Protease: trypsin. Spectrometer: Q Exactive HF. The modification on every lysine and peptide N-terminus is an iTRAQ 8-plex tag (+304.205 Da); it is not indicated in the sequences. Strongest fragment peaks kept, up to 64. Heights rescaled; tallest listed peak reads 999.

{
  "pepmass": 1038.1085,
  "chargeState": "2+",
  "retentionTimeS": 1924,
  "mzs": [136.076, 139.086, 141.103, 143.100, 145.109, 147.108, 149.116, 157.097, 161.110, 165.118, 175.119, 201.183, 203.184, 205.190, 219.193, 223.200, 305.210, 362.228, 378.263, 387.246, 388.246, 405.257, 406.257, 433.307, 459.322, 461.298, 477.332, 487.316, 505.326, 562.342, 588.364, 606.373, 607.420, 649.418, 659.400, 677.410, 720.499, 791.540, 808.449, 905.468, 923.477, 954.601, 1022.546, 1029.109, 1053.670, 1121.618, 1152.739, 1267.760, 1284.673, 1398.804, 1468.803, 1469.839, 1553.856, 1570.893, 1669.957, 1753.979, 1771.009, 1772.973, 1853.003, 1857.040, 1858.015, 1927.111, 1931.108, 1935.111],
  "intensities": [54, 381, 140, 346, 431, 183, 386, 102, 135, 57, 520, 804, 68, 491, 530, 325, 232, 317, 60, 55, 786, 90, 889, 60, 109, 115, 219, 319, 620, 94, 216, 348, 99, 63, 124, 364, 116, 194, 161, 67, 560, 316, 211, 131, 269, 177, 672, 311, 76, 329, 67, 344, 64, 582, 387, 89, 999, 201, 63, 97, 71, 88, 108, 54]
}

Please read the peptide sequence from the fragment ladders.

The 2+ precursor ion, m/z 1038.1085, has neutral mass 2074.202 Da.

y series, read from the C-terminus, starting from water plus a proton (19.018):
y1 175.119: +156.101 = R
y2 607.420: +432.301 = K(+304.21)
y3 720.499: +113.079 = L/I
y4 791.540: +71.041 = A
y5 954.601: +163.061 = Y
y6 1053.670: +99.069 = V
y7 1152.739: +99.069 = V
y8 1267.760: +115.021 = D
y9 1398.804: +131.044 = M
y10 1469.839: +71.035 = A
y11 1570.893: +101.054 = T
y12 1669.957: +99.064 = V
Final y -> MH+: 405.25 = T with the terminal +304.21

From the N-terminus, the b series, with one proton (1.007) as its origin:
b1 406.257: +405.250 = T with the terminal +304.21
b2 505.326: +99.069 = V
b3 606.373: +101.047 = T
b4 677.410: +71.037 = A
b5 808.449: +131.039 = M
b6 923.477: +115.028 = D
b7 1022.546: +99.069 = V
b8 1121.618: +99.072 = V
b9 1284.673: +163.055 = Y
b11 1468.803: +184.130 = a gap that may be A + L/I (this step gives no order)
Mass difference, last b ion to MH+ minus H2O: 588.40 = a gap that may be K(+304.21) + R (this step gives no order)

The assignment is TVTAMDVVYALKR, and calculation gives its mass as 2074.207 Da. The ladders do not distinguish L from I.

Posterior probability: 0.99
Fragment assignments:
ion	m/z
y1	175.119
y2	607.420
y3	720.499
y4	791.540
y5	954.601
y6	1053.670
y7	1152.739
y8	1267.760
y9	1398.804
y10	1469.839
y11	1570.893
y12	1669.957
b1	406.257
b2	505.326
b3	606.373
b4	677.410
b5	808.449
b6	923.477
b7	1022.546
b8	1121.618
b9	1284.673
b11	1468.803
y11-NH3	1553.856
b2-H2O	487.316
b3-H2O	588.364
b4-H2O	659.400
b6-H2O	905.468
a1	378.263
a2	477.332
a4	649.418
p-H2O(2+)	1029.109
immonium Y	136.076
tag ion	305.210